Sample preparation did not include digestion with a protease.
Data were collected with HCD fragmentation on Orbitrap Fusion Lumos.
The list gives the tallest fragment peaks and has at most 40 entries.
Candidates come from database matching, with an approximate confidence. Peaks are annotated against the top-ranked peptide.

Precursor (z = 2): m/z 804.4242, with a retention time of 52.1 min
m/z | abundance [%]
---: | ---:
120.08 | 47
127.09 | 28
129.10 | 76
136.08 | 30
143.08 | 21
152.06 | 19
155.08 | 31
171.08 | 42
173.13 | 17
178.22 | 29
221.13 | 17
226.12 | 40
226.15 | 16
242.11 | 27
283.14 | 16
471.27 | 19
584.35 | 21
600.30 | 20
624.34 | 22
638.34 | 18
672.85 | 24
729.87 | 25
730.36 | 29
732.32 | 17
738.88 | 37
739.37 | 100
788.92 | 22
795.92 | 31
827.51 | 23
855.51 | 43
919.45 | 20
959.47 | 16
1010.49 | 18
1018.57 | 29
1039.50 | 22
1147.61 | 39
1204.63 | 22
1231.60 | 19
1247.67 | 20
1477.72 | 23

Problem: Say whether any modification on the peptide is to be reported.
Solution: Negative.

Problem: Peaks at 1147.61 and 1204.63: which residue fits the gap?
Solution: Difference 57.02, in line with glycine (G) (residue mass 57.02).

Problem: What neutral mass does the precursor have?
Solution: Take the m/z, subtract 1.00728, multiply what remains by 2, and you get 1606.834 Da.

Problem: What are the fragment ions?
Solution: 855.51 is b8; 1147.61 is b10; 738.88 is b14++; 136.08 is imm(Y); 730.36 is b14-NH3++; 1018.57 is b9; 729.87 is b14-H2O++; 672.85 is b13-H2O++; 827.51 is a8; 1204.63 is b11; 584.35 is b5; 1247.67 is y12-H2O; 471.27 is b4; 638.34 is b12++

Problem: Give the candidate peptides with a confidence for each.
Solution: RDAKIGTIYEGASNI, 99%

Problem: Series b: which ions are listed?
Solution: b4, b5, b8, b9, b10, b11, b12 and b14.

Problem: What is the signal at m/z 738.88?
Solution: At m/z 738.88: b14++, corresponding to the first 14 residues (RDAKIGTIYEGASN), charge 2+.

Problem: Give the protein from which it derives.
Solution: Short/branched chain specific acyl-CoA dehydrogenase, mitochondrial (ACADSB, P45954), residues 405 to 419.

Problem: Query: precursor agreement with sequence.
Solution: The mass error is +1.5 ppm, as the calculated m/z is 804.4230.